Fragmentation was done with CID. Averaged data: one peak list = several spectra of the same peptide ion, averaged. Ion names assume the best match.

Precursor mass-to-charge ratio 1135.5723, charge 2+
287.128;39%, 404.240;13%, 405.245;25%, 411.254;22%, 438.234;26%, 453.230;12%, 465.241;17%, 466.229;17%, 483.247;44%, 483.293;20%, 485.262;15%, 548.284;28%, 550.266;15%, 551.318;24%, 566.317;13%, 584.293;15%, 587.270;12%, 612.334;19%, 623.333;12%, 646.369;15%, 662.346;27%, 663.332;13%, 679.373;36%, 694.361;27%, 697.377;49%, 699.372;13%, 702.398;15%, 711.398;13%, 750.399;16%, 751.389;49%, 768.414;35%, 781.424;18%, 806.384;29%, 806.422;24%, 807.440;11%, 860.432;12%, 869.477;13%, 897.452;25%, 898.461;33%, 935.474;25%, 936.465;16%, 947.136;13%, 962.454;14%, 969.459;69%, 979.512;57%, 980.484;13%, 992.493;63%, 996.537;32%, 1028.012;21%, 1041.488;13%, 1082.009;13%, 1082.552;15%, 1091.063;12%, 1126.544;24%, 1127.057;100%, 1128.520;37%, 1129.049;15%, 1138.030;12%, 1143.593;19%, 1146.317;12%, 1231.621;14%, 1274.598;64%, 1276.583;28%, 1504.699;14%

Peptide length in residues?
21 residues long.

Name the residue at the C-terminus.
K (lysine).

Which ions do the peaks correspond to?
404.24 (y4+) | 646.37 (y6+ +EL) | 806.38 (y7+ +C[Carbamidomethyl]) | 969.46 (y8+ +Y) | 1274.60 (y11+ +FSA) | 992.49 (y18++) | 1028.01 (y19++ +A) | 287.13 (b3+ +QSA) | 483.25 (b5+ +PV) | 584.29 (b6+ +T) | 697.38 (b7+ +L) | 768.41 (b8+ +A) | 897.45 (b9+ +E) | 996.54 (b10+ +V) | 1143.59 (b11+ +F) | 935.47 (y17-NH3++) | 465.24 (b5-H2O+) | 466.23 (b5-NH3+) | 679.37 (b7-H2O+) | 750.40 (b8-H2O+) | 751.39 (b8-NH3+) | 979.51 (b10-NH3+) | 1126.54 (precursor-H2O++) | 1127.06 (precursor-NH3++) | 411.25 (internal-PVTL)

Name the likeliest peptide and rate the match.
QSAPVTLAEVFSAYC[Carbamidomethyl]ELGSIK
Confidence: confident

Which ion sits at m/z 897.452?
The ion at m/z 897.452 is b9+, corresponding to the first 9 residues (QSAPVTLAE), charge 1+.